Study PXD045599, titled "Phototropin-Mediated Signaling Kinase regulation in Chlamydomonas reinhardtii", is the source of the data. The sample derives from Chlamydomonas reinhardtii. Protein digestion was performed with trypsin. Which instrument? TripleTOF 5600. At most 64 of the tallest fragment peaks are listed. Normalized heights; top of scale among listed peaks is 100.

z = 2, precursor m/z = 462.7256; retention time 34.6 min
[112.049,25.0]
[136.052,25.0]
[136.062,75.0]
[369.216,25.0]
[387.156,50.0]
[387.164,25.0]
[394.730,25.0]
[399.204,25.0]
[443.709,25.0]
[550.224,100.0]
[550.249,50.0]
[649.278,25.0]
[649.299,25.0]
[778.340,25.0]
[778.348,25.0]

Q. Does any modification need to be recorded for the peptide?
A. No reportable modification.

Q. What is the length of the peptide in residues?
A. Length: 7 residues.

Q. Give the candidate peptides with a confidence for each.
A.
* RDDYVEK	fairly confident

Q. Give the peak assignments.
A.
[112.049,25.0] [n/a]
[136.052,25.0] [n/a]
[136.062,75.0] [n/a]
[369.216,25.0] [n/a]
[387.156,50.0] [n/a]
[387.164,25.0] [b(3)+]
[394.730,25.0] [n/a]
[399.204,25.0] [n/a]
[443.709,25.0] [n/a]
[550.224,100.0] [b(4)+]
[550.249,50.0] [n/a]
[649.278,25.0] [n/a]
[649.299,25.0] [b(5)+]
[778.340,25.0] [b(6)+]
[778.348,25.0] [n/a]

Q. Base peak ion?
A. Peak at m/z 550.224, assigned b(4)+: the first 4 residues (RDDY), charge 1+.